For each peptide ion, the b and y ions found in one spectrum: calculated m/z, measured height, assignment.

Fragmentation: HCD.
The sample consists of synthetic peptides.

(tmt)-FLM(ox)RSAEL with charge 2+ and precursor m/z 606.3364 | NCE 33
132.102/161 y1
261.145/103 y2
332.182/46 y3
377.239/448 b1
397.233/344 b4^2+
440.749/149 b5^2+
476.268/138 b6^2+
490.323/299 b2
540.789/999 b7^2+
575.315/253 y5
637.358/138 b3
722.350/80 y6
835.434/138 y7

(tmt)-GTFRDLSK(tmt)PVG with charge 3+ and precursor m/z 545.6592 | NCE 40
175.108/124 y2
272.160/999 y3
287.192/155 b1
346.208/288 b4^2+
388.239/484 b2
403.722/721 b5^2+
460.264/82 b6^2+
503.780/216 b7^2+
535.308/340 b3
624.369/124 y9^2+
629.418/340 y4
674.893/113 y10^2+
716.450/278 y5
806.436/124 b5
944.561/196 y7
1006.552/299 b7

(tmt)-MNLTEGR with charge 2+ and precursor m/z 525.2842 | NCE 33
175.119/270 y1
232.140/999 y2
361.211/130 b1
462.231/40 y4
475.254/140 b2
575.315/40 y5
588.338/160 b3
689.385/310 b4
818.428/539 b5
875.449/160 b6

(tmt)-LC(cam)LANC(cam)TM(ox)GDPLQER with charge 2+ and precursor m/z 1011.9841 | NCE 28
175.119/70 y1
304.162/14 y2
343.254/84 b1
432.220/14 y3
503.285/56 b2
616.369/56 b3
642.357/999 y5
687.406/70 b4
801.449/42 b5
814.405/14 y7
961.480/28 b6
1062.527/14 b7
1381.611/141 b10

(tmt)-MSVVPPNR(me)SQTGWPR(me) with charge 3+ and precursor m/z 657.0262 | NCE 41
189.135/470 y1
286.187/150 y2
361.211/250 b1
448.243/529 b2
472.267/30 y3
529.288/180 y4
547.311/999 b3
630.336/110 y5
646.380/769 b4
662.349/180 y11^2+
711.884/50 y12^2+
749.406/180 b12^2+
758.394/80 y6
761.418/30 y13^2+
804.934/90 y14^2+
842.446/50 b13^2+
845.426/180 y7
954.528/40 b7

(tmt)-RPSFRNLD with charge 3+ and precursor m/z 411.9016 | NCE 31
134.045/714 y1
193.639/714 b1^2+
247.129/143 y2
359.216/143 b4^2+
386.271/143 b1
424.717/143 y7^2+
437.266/285 b5^2+
517.273/285 y4
664.341/428 y5
751.373/428 y6
848.426/999 y7

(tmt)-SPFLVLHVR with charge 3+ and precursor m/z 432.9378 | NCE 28
175.119/130 y1
206.127/260 y3^2+
262.669/340 y4^2+
274.187/170 y2
312.203/230 y5^2+
317.202/200 b1
368.745/80 y6^2+
411.246/839 y3
414.255/50 b2
490.806/20 y8^2+
512.313/40 b7^2+
524.330/999 y4
561.323/879 b3
623.399/460 y5
674.407/669 b4
736.483/90 y6
773.476/220 b5
886.560/40 b6

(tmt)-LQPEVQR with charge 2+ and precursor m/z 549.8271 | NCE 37
175.119/679 y1
303.178/60 y2
343.254/509 b1
402.246/310 y3
471.313/999 b2
531.289/50 y4
628.341/709 y5
697.408/559 b4
756.400/290 y6
796.477/310 b5
924.535/220 b6

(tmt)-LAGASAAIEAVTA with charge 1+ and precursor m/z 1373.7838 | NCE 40
343.254/899 b1
414.291/569 b2
471.313/659 b3
542.350/749 b4
629.382/999 b5
700.419/799 b6
771.456/649 b7
884.540/230 b8
1013.583/180 b9

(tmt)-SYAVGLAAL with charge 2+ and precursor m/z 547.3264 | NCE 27
132.102/140 y1
203.139/310 y2
274.176/70 y3
551.303/90 b3
650.371/140 b4
707.393/999 b5
820.477/529 b6
891.514/450 b7
962.551/130 b8